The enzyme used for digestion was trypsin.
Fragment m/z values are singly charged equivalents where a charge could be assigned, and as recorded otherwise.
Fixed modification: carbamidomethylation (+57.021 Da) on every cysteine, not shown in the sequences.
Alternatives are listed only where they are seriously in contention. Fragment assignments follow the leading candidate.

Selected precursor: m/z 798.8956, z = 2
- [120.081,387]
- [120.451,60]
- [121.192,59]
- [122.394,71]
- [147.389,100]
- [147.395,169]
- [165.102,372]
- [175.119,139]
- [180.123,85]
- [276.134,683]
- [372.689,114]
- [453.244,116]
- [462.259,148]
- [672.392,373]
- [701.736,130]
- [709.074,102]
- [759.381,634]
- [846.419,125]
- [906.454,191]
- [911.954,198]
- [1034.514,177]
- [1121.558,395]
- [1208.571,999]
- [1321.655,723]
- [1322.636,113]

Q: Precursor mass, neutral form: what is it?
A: 1595.777 Da. Working: subtract the proton mass 1.00728 from the m/z, then multiply by 2.

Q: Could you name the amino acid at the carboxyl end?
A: It is arginine (R).

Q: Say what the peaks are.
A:
175.119,y(1) +R
759.381,y(6)
906.454,y(7) +F
1034.514,y(8) +Q
1208.571,y(10) +SS
1321.655,y(11) +I
276.134,b(2) +FQ
120.081,imm. F

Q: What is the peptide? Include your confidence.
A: FQISSQFPQMLDR
Confidence: confident, 99%
Close rivals: none

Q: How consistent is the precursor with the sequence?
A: Compared with the calculated m/z (798.8956), the error amounts to 0.0 ppm.

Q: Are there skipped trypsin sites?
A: No missed sites.

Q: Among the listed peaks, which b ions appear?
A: b2.

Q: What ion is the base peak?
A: The ion y(10) gives the peak at m/z 1208.571; it corresponds to the last 10 residues (SSQFPQMLDR), charge 1+.